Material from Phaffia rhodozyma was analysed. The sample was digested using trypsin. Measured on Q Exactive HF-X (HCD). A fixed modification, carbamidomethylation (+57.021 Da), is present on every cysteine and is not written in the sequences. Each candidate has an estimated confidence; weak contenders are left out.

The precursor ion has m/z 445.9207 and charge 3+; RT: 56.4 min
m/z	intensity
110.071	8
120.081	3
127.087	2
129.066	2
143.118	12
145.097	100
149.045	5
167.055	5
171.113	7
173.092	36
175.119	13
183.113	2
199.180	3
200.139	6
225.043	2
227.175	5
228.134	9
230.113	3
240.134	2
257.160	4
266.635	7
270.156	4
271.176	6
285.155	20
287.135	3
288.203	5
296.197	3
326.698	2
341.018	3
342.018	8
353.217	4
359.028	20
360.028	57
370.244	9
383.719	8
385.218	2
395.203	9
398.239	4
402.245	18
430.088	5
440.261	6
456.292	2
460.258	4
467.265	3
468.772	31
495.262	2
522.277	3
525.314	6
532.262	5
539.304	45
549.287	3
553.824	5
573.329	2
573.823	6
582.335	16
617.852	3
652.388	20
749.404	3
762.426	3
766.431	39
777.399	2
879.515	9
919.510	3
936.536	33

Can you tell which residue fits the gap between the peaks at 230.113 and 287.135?
The spacing of 57.022 matches glycine (G), whose residue mass is 57.021.

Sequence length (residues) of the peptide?
The peptide is 13 residues long.

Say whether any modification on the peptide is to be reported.
No, nothing to report.

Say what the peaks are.
175.119 -> y1 +R, 288.203 -> y2 +I, 402.245 -> y3 +N, 539.304 -> y4 +H, 270.156 -> y4(2+), 652.388 -> y5 +I, 326.698 -> y5(2+), 766.431 -> y6 +N, 383.719 -> y6(2+), 879.515 -> y7 +L, 440.261 -> y7(2+), 936.536 -> y8 +G, 468.772 -> y8(2+), 525.314 -> y9(2+) +I, 553.824 -> y10(2+) +G, 582.335 -> y11(2+) +G, 617.852 -> y12(2+) +A, 173.092 -> b2 +TA, 230.113 -> b3 +G, 287.135 -> b4 +G, 271.176 -> y2-NH3, 385.218 -> y3-NH3, 522.277 -> y4-NH3, 749.404 -> y6-NH3, 919.510 -> y8-NH3, 460.258 -> y8-NH3(2+), 573.823 -> y11-NH3(2+), 145.097 -> a2, 129.066 -> internal-AG, 143.118 -> internal-GI-CO, 171.113 -> internal-GI, 200.139 -> internal-LN-CO, 228.134 -> internal-LN, 285.155 -> internal-GLN, 398.239 -> internal-IGLN, 110.071 -> immonium H

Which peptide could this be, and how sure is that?
TAGGIGLNIHNIR, probability 99%

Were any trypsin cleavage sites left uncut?
Zero missed sites.